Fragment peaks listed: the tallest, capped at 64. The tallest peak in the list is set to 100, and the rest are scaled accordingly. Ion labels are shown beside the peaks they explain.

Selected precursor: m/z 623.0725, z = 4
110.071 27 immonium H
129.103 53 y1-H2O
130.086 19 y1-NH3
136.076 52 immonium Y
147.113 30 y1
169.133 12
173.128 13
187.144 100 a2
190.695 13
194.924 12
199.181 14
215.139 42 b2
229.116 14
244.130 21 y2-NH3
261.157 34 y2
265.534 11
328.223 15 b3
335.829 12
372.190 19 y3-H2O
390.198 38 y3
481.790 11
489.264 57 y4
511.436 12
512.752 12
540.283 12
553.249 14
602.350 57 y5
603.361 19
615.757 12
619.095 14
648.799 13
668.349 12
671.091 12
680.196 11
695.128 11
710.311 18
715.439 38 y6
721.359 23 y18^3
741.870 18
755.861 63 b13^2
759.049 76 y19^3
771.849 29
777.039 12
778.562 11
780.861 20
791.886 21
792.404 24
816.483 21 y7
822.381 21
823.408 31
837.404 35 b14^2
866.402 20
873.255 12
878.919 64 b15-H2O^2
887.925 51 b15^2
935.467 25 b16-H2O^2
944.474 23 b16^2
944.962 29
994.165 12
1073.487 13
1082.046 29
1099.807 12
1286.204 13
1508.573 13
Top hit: LTILAARQEHC[+57.0215]GC[+57.0215]YTLLVENK 99%
Modifications: carbamidomethylation on C11 and carbamidomethylation on C13 | Theoretical neutral mass: 2488.2566 Da | Mass error: +1.7 ppm | Bond coverage: 10 of 20 | From protein: Myosin light chain kinase, smooth muscle (MYLK, Q15746) | Position in protein: 1295-1315 | Species: Homo sapiens

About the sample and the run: Sample organism: Homo sapiens. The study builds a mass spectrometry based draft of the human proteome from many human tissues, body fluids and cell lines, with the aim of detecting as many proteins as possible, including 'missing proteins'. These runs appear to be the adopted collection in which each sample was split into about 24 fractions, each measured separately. The proteins were cleaved with trypsin. The experiment used HCD for fragmentation.